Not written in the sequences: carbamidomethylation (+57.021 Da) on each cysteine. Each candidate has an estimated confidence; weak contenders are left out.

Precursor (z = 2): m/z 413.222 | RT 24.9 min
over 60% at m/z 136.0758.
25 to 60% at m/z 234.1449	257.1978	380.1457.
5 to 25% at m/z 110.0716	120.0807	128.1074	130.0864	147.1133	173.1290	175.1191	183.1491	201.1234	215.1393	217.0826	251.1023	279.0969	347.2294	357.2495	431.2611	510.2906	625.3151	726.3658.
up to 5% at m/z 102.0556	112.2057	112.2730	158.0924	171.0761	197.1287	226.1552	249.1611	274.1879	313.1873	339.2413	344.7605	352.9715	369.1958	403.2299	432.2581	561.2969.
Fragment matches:
147.1133	y1 +K
234.1449	y2 +S
347.2294	y3 +L
510.2906	y4 +Y
625.3151	y5 +D
726.3658	y6 +T
201.1234	b2 +VT
130.0864	y1-NH3
173.1290	a2
217.0826	TD internal
251.1023	DY-CO internal
279.0969	DY internal
380.1457	TDY internal
136.0758	imm(Y)
Best match: VTDYLSK
Certainty: very high, 99%
Elemental formula: C37H60N8O13
Residues the ladder does not order: none

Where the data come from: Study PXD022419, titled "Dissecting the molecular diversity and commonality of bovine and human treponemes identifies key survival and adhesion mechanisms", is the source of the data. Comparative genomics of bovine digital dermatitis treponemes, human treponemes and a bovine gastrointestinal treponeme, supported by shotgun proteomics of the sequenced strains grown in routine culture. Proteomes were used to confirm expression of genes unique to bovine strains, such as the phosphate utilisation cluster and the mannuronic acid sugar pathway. Recorded for this sample: organism: Treponema pedis; material: cell pellet. The enzyme used for digestion was trypsin. Run on Q Exactive.